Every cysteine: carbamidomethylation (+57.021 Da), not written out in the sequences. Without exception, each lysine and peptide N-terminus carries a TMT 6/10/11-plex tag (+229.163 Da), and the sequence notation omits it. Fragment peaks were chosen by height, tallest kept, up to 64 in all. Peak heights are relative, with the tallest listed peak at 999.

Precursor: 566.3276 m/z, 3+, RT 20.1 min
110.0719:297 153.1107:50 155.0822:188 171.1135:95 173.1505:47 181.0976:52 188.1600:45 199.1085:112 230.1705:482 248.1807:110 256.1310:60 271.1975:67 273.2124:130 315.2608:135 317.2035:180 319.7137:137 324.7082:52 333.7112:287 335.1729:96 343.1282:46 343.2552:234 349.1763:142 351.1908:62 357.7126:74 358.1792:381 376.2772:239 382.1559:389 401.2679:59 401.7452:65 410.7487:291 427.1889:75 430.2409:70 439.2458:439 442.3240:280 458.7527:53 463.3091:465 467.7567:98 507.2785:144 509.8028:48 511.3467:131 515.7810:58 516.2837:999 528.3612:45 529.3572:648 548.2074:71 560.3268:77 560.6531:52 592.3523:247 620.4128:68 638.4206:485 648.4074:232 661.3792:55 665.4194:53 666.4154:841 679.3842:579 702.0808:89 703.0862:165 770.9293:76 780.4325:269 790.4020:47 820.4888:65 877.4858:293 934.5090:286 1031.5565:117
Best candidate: IVSHPGPTSESK (confidence 0.99)
Formula: C69[13C]8H127N17[15N]2O23; Calculated mass: 1695.9561 Da; Cleavages seen: 11 of 11; Protein match: Protein piccolo (Pclo, Q9QYX7); Residues: 773-784; Order taken from the database: none
Fragment annotation:
110.0719 297 Imm-H
153.1107 50 unknown
155.0822 188 int. PG
171.1135 95 int. PT-CO
173.1505 47 unknown
181.0976 52 int. PT-H2O
188.1600 45 unknown
199.1085 112 int. PT
230.1705 482 intact tag
248.1807 110 unknown
256.1310 60 int. GPT
271.1975 67 unknown
273.2124 130 unknown
315.2608 135 a1
317.2035 180 unknown
319.7137 137 unknown
324.7082 52 b4-H2O++
333.7112 287 b4++
335.1729 96 unknown
343.1282 46 unknown
343.2552 234 b1
349.1763 142 unknown
351.1908 62 unknown
357.7126 74 unknown
358.1792 381 unknown
376.2772 239 y1
382.1559 389 unknown
401.2679 59 unknown
401.7452 65 b6-H2O++
410.7487 291 b6++
427.1889 75 unknown
430.2409 70 y6-H2O++
439.2458 439 y6++
442.3240 280 b2
458.7527 53 y7-H2O++
463.3091 465 y2
467.7567 98 y7++
507.2785 144 y8-H2O++
509.8028 48 b8++
511.3467 131 b3-H2O
515.7810 58 unknown
516.2837 999 y8++
528.3612 45 unknown
529.3572 648 b3
548.2074 71 unknown
560.3268 77 precursor-H2O+++
560.6531 52 precursor-NH3+++
592.3523 247 y3
620.4128 68 unknown
638.4206 485 a4
648.4074 232 b4-H2O
661.3792 55 y4-H2O
665.4194 53 unknown
666.4154 841 b4
679.3842 579 y4
702.0808 89 unknown
703.0862 165 unknown
770.9293 76 unknown
780.4325 269 y5
790.4020 47 unknown
820.4888 65 b6
877.4858 293 y6
934.5090 286 y7
1031.5565 117 y8

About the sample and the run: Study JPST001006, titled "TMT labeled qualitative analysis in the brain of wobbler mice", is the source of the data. Sample origin: Mus musculus. Brain proteins digested, TMT-labelled, pooled, high-pH reversed-phase fractionated; LC-MS/MS on Q Exactive. Proteolytic enzyme: trypsin. Recorded on Q Exactive.